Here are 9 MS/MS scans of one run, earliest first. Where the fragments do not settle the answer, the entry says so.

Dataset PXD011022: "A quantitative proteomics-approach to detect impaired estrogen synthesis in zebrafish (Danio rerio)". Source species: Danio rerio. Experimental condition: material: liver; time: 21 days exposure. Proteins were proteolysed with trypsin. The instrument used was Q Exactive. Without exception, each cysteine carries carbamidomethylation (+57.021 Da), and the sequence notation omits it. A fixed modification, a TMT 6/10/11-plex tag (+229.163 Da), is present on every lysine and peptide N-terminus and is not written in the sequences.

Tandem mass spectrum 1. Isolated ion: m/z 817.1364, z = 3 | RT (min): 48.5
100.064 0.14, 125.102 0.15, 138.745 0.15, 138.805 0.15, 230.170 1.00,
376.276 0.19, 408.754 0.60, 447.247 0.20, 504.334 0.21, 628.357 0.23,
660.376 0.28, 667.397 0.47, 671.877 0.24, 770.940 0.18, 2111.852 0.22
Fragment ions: 376.276 y1 +K; 504.334 y2 +Q; 667.397 y3 +Y; 408.754 b3++ +NKD; 628.357 b7++; 671.877 b8++ +S; 770.940 b10++ +VV; 230.170 cleaved tag
Rank 1: NKDPLNDSVVQLYQK picked at isotope +1 - 0.99
Observed mass: 2448.387 Da (M+1 peak)
Stretches of unproven order: N1-D3, P4-D7, Q11-L12

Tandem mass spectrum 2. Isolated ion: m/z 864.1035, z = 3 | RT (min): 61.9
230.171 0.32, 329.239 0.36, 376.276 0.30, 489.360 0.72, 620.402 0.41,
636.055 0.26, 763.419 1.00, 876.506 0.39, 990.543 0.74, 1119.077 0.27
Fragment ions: 376.276 y1 +K; 489.360 y2 +I; 620.402 y3 +M; 329.239 b1 +V; 763.419 b5; 876.506 b6 +L; 990.543 b7 +N; 230.171 cleaved tag
Rank 1: VFESALNPGNEEMGEHMIK - 0.90
Precursor error: -3.3 ppm
Observed mass: 2589.289 Da
Peptide ends: one end was not made by the enzyme
Stretches of unproven order: F2-A5, P8-H16

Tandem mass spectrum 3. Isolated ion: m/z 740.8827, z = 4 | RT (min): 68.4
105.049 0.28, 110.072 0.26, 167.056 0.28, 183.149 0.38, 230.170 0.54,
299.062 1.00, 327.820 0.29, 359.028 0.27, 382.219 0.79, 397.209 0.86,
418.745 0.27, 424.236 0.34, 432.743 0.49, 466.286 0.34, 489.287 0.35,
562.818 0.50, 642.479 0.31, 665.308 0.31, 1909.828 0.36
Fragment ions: 665.308 y6; 382.219 b5++; 432.743 b6++ +T; 489.287 b7++ +I; 562.818 b8++ +F; 397.209 internal PIAD; 110.072 imm. H; 230.170 cleaved tag
Rank 1: VAPEHTIFASNTSSLPIADIASCTAR picked at isotope +2 - 0.60
Observed mass: 2959.502 Da (M+2 peak)

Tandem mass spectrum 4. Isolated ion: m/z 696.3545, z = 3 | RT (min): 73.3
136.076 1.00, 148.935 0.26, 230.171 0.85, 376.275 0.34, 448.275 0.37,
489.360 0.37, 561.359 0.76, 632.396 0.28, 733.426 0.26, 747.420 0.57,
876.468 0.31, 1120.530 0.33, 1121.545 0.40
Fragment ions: 376.275 y1 +K; 489.360 y2 +L; 733.426 y4 +DE; 448.275 b2 +FA; 561.359 b3 +I; 632.396 b4 +A; 747.420 b5 +D; 876.468 b6 +E; 1120.530 b8 +ED; 136.076 imm. Y; 230.171 cleaved tag
Rank 1: FAIADEEDYADELK - 0.99
Precursor error: -4.6 ppm
Source protein: Protein disulfide-isomerase A4 (pdia4, Q1ECX9)
Observed mass: 2086.042 Da
Peptide ends: one end was not made by the enzyme
Stretches of unproven order: F1-A2, E7-D8, Y9-A10, D11-E12

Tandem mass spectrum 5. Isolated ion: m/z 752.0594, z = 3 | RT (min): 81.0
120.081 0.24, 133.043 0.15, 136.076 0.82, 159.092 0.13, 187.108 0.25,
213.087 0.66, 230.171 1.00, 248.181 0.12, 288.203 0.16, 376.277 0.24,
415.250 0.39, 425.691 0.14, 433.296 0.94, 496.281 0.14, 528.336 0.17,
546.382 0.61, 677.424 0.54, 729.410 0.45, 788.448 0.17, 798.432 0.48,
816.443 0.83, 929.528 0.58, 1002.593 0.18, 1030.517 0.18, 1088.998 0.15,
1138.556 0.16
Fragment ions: 376.277 y1 +K; 433.296 y2 +G; 546.382 y3 +L; 677.424 y4 +M; 1002.593 y7 +PDI; 415.250 b2 +NA; 528.336 b3 +L; 729.410 b5 +SN; 816.443 b6 +S; 929.528 b7 +L; 798.432 b6-H2O; 788.448 a6; 213.087 internal PD; 133.043 imm. C(cam); 136.076 imm. Y; 230.171 cleaved tag
Rank 1: NALSNSLYCPDIMLGK - 0.90
Precursor error: -15.0 ppm
Source protein: Ubiquinol-cytochrome c reductase core protein 2a (uqcrc2a, F1QJE0)
Observed mass: 2253.156 Da
Stretches of unproven order: N1-A2, S4-N5, Y8-C9, P10-I12

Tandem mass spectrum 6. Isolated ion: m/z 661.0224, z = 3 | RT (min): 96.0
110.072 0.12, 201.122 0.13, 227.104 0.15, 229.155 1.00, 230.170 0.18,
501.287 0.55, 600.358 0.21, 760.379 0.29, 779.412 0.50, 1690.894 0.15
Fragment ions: 229.155 y2 +PL; 501.287 b3 +GVD; 600.358 b4 +V; 760.379 b5 +C; 227.104 internal PE; 230.170 cleaved tag
Rank 1: GVDVCINNAGLALPEPL - 0.90
Precursor error: -5.0 ppm
Observed mass: 1980.045 Da
Peptide ends: one end was not made by the enzyme
Stretches of unproven order: G1-D3, I6-E15, P16-L17

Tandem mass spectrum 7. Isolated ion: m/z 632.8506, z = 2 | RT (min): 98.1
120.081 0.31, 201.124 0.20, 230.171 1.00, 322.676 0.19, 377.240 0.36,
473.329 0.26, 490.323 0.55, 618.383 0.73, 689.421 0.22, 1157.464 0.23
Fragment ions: 377.240 b1 +F; 490.323 b2 +L; 618.383 b3 +Q; 689.421 b4 +A; 120.081 imm. F; 230.171 cleaved tag
Rank 1: FLQASEDLL - 0.99
Precursor error: -3.7 ppm
Source protein: Nucleoside diphosphate kinase (nme2b.1, Q9IAD3)
Observed mass: 1263.687 Da
Peptide ends: one end was not made by the enzyme
Stretches of unproven order: S5-L9

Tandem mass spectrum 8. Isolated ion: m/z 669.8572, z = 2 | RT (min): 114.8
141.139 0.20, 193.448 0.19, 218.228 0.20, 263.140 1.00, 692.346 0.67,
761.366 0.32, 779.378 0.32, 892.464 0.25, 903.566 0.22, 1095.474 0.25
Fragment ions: 263.140 y2 +PF; 692.346 b4; 779.378 b5 +S; 892.464 b6 +L; 761.366 b5-H2O
Rank 1: EFADSLAIPF - 0.90
Precursor error: -5.3 ppm
Source protein: ZRAB1B, member RAS oncogene family a (rab1ba, Q7ZUV5)
Observed mass: 1337.700 Da
Peptide ends: one end was not made by the enzyme
Stretches of unproven order: E1-D4, A7-I8, P9-F10

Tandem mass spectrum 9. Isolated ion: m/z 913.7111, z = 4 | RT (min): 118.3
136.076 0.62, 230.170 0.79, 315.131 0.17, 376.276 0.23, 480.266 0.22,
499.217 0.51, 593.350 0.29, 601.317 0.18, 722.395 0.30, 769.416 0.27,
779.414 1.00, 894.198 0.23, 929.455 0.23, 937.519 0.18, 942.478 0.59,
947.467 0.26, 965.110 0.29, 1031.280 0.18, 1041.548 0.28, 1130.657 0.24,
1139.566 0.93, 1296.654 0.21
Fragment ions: 769.416 y6; 1139.566 y10; 480.266 b2 +SY; 593.350 b3 +I; 722.395 b4 +E; 779.414 b5 +G; 942.478 b6 +Y; 1041.548 b7 +V; 1296.654 y25-H2O++; 315.131 internal QAD; 499.217 internal PSQAD; 136.076 imm. Y; 230.170 cleaved tag
Rank 1: SYIEGYVPSQADIAVFDALSGVPSADLCHALR picked at isotope +1 - 0.90
Source protein: Elongation factor 1-beta (eef1b2, Q7ZV16)
Observed mass: 3650.815 Da (M+1 peak)
Stretches of unproven order: S1-Y2, P8-V22, P23-D26, L27-R32